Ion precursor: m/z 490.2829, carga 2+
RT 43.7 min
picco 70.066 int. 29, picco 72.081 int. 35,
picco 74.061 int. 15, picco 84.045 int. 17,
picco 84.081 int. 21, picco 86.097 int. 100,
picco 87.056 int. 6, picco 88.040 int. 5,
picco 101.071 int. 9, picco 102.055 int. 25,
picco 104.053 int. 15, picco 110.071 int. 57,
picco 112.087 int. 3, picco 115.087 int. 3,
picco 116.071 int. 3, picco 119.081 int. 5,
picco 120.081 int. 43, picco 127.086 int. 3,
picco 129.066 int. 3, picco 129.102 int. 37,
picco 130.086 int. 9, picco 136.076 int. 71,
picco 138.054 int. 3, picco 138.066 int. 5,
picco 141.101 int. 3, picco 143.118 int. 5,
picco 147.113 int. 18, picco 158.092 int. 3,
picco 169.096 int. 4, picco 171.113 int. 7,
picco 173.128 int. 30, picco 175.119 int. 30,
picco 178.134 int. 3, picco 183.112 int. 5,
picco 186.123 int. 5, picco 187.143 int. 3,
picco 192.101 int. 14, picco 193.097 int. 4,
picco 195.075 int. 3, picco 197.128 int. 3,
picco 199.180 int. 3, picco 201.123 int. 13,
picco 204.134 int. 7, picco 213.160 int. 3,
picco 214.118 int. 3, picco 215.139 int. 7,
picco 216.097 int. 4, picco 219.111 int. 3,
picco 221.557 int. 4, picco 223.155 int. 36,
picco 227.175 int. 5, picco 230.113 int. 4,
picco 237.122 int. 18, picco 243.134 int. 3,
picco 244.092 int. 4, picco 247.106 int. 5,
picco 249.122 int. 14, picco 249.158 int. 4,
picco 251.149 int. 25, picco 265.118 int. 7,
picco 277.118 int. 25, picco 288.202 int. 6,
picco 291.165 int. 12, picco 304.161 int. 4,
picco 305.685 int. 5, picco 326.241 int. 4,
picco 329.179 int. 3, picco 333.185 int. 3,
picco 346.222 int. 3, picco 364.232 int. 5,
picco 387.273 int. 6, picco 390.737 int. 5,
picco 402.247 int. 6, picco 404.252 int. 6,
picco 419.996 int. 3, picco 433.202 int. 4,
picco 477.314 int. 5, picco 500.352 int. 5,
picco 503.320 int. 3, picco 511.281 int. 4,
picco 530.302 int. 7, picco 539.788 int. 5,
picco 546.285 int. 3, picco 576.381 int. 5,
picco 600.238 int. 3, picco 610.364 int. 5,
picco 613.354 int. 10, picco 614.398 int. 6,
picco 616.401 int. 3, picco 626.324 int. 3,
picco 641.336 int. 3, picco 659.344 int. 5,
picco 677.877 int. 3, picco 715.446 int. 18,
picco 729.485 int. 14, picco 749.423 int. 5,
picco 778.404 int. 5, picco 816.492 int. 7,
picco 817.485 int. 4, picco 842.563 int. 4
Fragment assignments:
ion	m/z
y1	175.119
y2	288.202
y3	387.273
y4	500.352
y5	614.398
y6	715.446
y7	816.492
b2	265.118
y1-NH3	158.092
b2-H2O	247.106
a2	237.122
int. LVI	326.241
int. TNL	329.179
imm. V	72.081
imm. T	74.061
imm. L/I	86.097
imm. N	87.056
imm. R-NH3	112.087
imm. Y	136.076
Likeliest peptide: YTTNLVIR [high, 99%]
Modified residues: none
Molecular formula: C44H74N12O13
Calculated monoisotopic mass: 978.5498 Da
Intensity explained: 33%
Bond coverage: 7 of 7
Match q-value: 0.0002
Source protein: Eukaryotic translation initiation factor 2-alpha kinase 1 (EIF2AK1, Q9BQI3)
Organism: Homo sapiens
Measured neutral mass: 978.551 Da

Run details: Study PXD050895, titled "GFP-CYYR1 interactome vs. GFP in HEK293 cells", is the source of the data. Derived from Homo sapiens. Conditions of this sample: strain: HEK293; material: cell lysate; extract: GFP-Trap affinity pull-down. The proteins were cleaved with trypsin. The fragmentation method was HCD, and the measurements were made on Q Exactive HF-X.